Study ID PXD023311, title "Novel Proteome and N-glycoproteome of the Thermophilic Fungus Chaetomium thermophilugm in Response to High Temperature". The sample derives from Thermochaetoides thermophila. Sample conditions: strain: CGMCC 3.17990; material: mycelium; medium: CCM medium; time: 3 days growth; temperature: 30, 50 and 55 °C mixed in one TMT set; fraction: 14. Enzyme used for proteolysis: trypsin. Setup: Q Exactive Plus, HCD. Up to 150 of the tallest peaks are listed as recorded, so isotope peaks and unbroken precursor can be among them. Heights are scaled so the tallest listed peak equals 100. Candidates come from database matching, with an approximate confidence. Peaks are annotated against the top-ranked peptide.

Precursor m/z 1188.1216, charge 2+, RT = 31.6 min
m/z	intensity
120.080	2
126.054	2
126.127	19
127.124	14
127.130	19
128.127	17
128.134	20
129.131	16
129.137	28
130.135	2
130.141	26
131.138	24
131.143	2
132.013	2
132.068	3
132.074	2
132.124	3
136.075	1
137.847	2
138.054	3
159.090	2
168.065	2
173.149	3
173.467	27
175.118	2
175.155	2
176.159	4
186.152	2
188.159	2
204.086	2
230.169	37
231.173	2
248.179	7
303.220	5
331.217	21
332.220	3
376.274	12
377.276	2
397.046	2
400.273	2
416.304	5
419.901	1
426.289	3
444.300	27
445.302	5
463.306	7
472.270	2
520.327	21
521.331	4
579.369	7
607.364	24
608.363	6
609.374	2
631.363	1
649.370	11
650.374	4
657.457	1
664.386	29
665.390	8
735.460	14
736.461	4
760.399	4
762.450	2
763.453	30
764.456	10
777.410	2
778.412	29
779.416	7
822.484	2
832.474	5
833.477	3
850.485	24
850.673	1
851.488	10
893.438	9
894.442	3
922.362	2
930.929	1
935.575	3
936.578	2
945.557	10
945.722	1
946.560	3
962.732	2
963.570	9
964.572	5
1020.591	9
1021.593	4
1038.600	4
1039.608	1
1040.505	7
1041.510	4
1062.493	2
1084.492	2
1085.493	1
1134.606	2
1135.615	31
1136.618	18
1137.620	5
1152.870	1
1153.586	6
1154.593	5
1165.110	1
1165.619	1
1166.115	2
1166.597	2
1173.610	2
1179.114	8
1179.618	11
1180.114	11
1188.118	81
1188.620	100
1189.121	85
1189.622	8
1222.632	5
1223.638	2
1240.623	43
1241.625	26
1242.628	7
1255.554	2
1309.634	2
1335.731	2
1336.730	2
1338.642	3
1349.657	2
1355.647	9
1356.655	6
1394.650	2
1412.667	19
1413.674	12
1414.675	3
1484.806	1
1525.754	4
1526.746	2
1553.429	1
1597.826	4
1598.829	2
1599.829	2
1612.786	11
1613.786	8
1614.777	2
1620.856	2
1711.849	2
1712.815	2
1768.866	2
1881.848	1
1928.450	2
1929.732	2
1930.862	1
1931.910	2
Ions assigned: y1 +K(+229.16) at 376.27 | y2 +S at 463.31 | y3 +G at 520.33 | y4 +E at 649.37 | y5 +E at 778.41 | y6 +D at 893.44 | y7 +F at 1040.51 | y8 +L at 1153.59 | y9 +S at 1240.62 | y10 +N(+0.98) at 1355.65 | y11 +G at 1412.67 | y12 +I at 1525.75 | y13 +S at 1612.79 | y14 +V at 1711.85 | y15 +G at 1768.87 | b1 +(+229.16)-T at 331.22 | b2 +L at 444.30 | b3 +Y at 607.36 | b4 +G at 664.39 | b5 +V at 763.45 | b6 +S at 850.49 | b7 +I at 963.57 | b8 +G at 1020.59 | b9 +N(+0.98) at 1135.62 | b11 +SL at 1335.73 | b13 +FD at 1597.83 | y4-H2O at 631.36 | y5-H2O at 760.40 | y11-H2O at 1394.65 | b2-H2O at 426.29 | b6-H2O at 832.47 | b7-H2O at 945.56 | a1 at 303.22 | a2 at 416.30 | a3 at 579.37 | a5 at 735.46 | a6 at 822.48 | a7 at 935.58 | prec-H2O++ at 1179.11 | prec++ at 1188.12 | F immonium at 120.08 | Y immonium at 136.08 | whole tag at 230.17 | reporter at 126.13 | reporter at 127.12 | reporter at 127.13 | reporter at 128.13 | reporter at 128.13 | reporter at 129.13 | reporter at 129.14 | reporter at 130.14 | reporter at 130.14 | reporter at 131.14 | reporter at 131.14 | whole tag iso1 at 231.17 | b1 iso1 at 332.22 | y1 iso1 at 377.28 | b2 iso1 at 445.30 | y3 iso1 at 521.33 | b3 iso1 at 608.36 | y4 iso1 at 650.37 | b4 iso1 at 665.39 | a5 iso1 at 736.46 | b5 iso1 at 764.46 | y5 iso1 at 779.42 | b6-H2O iso1 at 833.48 | b6 iso1 at 851.49 | y6 iso1 at 894.44 | a7 iso1 at 936.58 | b7-H2O iso1 at 946.56 | b7 iso1 at 964.57 | b8 iso1 at 1021.59 | y7 iso1 at 1041.51 | b9 iso1 at 1136.62 | b9 iso2 at 1137.62 | y8 iso1 at 1154.59 | prec-H2O++ iso1 at 1179.62 | prec-H2O++ iso2 at 1180.11 | prec++ iso1 at 1188.62 | prec++ iso2 at 1189.12 | prec++ iso3 at 1189.62 | y9 iso1 at 1241.63 | y9 iso2 at 1242.63 | b11 iso1 at 1336.73 | y10 iso1 at 1356.66 | y11 iso1 at 1413.67 | y11 iso2 at 1414.68 | y12 iso1 at 1526.75 | b13 iso1 at 1598.83 | b13 iso2 at 1599.83 | y13 iso1 at 1613.79 | y13 iso2 at 1614.78
Match: (+229.16)-TLYGVSIGN(+0.98)SLFDEEGSK(+229.16) (prob. 0.99)
PTMs: a TMT 6/10/11-plex tag on the N-terminus, deamidation on N9 and a TMT 6/10/11-plex tag on K18
Molecular formula: C100[13C]8H169N21[15N]2O36
Monoisotopic mass: 2374.2310 Da
Precursor error: -1.0 ppm
Explained intensity: 89%
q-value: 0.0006
Protein: Phosphoglycerate kinase (CTHT_0037370, G0S7X8)
Position in protein: 247-264
Species: Chaetomium thermophilum
Measured neutral mass: 2374.229 Da